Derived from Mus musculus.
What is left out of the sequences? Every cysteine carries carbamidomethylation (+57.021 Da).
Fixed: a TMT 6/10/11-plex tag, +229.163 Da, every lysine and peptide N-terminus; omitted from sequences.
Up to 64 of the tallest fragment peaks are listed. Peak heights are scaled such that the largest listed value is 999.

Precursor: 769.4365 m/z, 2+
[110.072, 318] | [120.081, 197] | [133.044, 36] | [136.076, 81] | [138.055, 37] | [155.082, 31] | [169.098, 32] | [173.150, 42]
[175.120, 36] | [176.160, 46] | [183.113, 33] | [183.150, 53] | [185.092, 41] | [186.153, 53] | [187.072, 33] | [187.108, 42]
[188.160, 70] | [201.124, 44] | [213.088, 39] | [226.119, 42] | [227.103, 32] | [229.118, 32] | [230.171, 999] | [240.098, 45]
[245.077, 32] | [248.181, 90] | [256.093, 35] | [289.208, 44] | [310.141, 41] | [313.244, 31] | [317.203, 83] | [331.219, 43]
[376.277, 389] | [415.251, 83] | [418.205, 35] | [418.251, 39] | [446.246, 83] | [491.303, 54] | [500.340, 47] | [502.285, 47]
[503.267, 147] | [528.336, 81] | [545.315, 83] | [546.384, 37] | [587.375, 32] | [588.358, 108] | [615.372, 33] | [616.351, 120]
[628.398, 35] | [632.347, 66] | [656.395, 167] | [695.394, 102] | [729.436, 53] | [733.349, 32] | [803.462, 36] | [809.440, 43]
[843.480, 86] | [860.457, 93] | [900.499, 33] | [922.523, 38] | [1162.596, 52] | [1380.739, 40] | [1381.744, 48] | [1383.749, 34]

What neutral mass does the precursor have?
1536.858 Da. Working: subtract the proton mass 1.00728 from the m/z, then multiply by 2.

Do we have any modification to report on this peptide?
Affirmative: deamidation on Q2 and deamidation on N9.

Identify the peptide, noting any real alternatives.
SQ[+0.9840]GILNGFN[+0.9840]K [99%]

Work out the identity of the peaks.
m/z 230.171: intact tag
m/z 376.277: y1
m/z 120.081: immonium F
m/z 503.267: b3
m/z 616.351: b4
m/z 588.358: a4
m/z 695.394: y4
m/z 843.480: b6
m/z 446.246: b2
m/z 317.203: b1
m/z 491.303: y2
m/z 729.436: b5
m/z 1162.596: b9
m/z 289.208: a1
m/z 809.440: y5
m/z 418.251: a2
m/z 922.523: y6
m/z 900.499: b7